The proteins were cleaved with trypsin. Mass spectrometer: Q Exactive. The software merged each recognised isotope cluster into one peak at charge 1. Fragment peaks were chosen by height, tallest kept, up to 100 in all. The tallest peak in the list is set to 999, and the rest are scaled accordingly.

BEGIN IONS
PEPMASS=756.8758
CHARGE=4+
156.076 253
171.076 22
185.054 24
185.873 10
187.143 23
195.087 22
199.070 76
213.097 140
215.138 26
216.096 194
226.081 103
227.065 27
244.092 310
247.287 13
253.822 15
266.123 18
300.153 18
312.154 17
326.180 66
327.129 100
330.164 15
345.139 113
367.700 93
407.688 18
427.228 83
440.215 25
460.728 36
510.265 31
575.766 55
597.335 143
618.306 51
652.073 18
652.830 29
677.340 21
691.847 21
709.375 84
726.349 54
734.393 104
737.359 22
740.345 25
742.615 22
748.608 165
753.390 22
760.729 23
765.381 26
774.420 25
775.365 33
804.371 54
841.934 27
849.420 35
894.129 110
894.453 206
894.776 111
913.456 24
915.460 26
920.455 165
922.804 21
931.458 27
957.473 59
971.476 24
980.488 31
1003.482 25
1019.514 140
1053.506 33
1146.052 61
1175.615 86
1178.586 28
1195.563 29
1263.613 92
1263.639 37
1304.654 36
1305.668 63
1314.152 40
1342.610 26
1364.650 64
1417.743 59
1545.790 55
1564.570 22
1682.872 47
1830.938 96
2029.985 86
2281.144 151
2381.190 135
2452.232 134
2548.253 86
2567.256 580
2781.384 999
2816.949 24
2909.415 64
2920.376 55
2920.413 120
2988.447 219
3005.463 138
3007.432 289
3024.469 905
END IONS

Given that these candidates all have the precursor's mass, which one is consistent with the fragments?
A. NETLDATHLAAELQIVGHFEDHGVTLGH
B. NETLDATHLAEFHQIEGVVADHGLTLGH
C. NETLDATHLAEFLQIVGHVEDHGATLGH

Option: B; peptide: NETLDATHLAEFHQIEGVVADHGLTLGH. Per candidate, the matched b and y ions number 15 for A, 37 for B and 19 for C.

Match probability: 99%
Ion assignments:
ion	m/z
y1	156.076
TL-CO internal	187.143
y2-H2O	195.087
y2	213.097
TL internal	215.138
a2	216.096
b2-H2O	226.081
b2-NH3	227.065
b2	244.092
HQ internal	266.123
LDA internal	300.153
TLD-H2O internal	312.154
y3	326.180
b3-H2O	327.129
TLD internal	330.164
b3	345.139
y7++	367.700
y4	427.228
b4-H2O	440.215
y9++	460.728
y10++	510.265
y6	597.335
y13++	652.830
y19+++	677.340
y14++	709.375
y7	734.393
b13++	740.345
y21+++	760.729
b14++	804.371
y16++	841.934
y8	849.420
y25+++	894.129
y17++	915.460
y9	920.455
y18-NH3++	971.476
b18++	1003.482
y10	1019.514
b21++	1146.052
y12	1175.615
b11	1195.563
y13	1304.654
b12	1342.610
y14	1417.743
y15	1545.790
y16	1682.872
y19	2029.985
y22	2381.190
y23	2452.232
y24	2567.256
y26	2781.384
prec	3024.469